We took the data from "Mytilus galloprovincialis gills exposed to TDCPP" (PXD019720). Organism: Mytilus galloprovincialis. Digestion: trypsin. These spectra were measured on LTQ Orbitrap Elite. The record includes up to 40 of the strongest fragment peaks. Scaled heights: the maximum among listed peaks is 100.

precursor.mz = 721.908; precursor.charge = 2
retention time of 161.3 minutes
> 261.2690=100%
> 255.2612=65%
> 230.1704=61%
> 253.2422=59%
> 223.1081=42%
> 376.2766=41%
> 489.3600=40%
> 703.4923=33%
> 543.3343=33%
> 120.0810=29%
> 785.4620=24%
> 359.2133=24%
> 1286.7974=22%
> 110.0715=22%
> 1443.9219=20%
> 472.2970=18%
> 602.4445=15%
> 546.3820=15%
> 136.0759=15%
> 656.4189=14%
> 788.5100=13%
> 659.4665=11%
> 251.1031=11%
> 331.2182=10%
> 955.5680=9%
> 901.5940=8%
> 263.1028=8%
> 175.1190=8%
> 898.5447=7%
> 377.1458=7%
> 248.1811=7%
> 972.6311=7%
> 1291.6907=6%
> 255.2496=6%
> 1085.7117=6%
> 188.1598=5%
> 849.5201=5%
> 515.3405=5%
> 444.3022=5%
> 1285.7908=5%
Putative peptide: SYFDNITILK[+229.1629] (confidence 99%)
Modifications: a TMT 6/10/11-plex tag on K10; Calculated monoisotopic mass: 1441.8020 Da; Matched intensity: 35%; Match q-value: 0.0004; Organism: Mytilus galloprovincialis
Labelled peaks:
120.0810: Imm-F
136.0759: Imm-Y
223.1081: a2
230.1704: whole tag
251.1031: b2
376.2766: y1
377.1458: internal FDN
489.3600: y2
602.4445: y3
703.4923: y4